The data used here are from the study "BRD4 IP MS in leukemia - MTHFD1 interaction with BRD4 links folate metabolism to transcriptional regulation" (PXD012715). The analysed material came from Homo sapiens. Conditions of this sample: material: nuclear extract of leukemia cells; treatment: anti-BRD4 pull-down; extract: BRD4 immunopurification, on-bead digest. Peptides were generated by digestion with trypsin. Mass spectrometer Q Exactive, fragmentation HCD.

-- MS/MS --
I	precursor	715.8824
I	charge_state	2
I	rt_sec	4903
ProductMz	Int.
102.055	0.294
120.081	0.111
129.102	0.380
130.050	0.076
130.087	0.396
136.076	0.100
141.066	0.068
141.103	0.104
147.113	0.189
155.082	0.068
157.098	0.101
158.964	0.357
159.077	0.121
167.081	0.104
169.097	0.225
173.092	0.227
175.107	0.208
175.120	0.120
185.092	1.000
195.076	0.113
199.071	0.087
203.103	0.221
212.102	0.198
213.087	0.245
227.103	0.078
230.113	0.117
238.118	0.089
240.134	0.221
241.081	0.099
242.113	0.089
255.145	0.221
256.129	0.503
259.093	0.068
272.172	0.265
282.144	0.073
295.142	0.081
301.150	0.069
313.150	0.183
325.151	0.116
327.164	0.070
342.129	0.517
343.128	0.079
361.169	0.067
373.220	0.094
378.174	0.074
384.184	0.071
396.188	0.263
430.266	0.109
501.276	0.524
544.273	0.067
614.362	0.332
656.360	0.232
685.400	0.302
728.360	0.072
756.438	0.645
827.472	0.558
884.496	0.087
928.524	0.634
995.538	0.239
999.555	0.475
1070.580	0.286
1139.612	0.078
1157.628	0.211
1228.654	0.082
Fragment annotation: {"y1 +R": 175.120, "y2 +P": 272.172, "y3 +T": 373.220, "y5 +GA": 501.276, "y6 +I": 614.362, "y7 +A": 685.400, "y8 +A": 756.438, "y9 +A": 827.472, "y10 +T": 928.524, "y11 +A": 999.555, "y13 +SA": 1157.628, "y14 +A": 1228.654, "b2 +TT": 203.103, "b4 +AS": 361.169, "y2-NH3": 255.145, "y13-H2O": 1139.612, "y15-H2O++": 656.360, "b2-H2O": 185.092, "b3-H2O": 256.129, "b9-H2O": 728.360, "a2": 175.107, "int AS-H2O": 141.066, "int TA-H2O": 155.082, "int AS": 159.077, "int TA": 173.092, "int ASA-H2O": 212.102, "int ASA": 230.113, "int ASAA": 301.150, "int GATP": 327.164}
Top candidate: TTASAATAAAIGATPR
How sure: very strong
Also possible: none in contention
Mods: none | Molecular formula: C59H103N19O22 | Matched intensity: 57% | Bonds covered: 13 of 15 | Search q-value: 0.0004 | From protein: Nuclear mitotic apparatus protein 1 (NUMA1, Q14980) | Position in protein: 2093-2108 | Species: Homo sapiens | Precursor neutral mass: 1429.750 Da | Order not fixed by the main ion series: G12-A13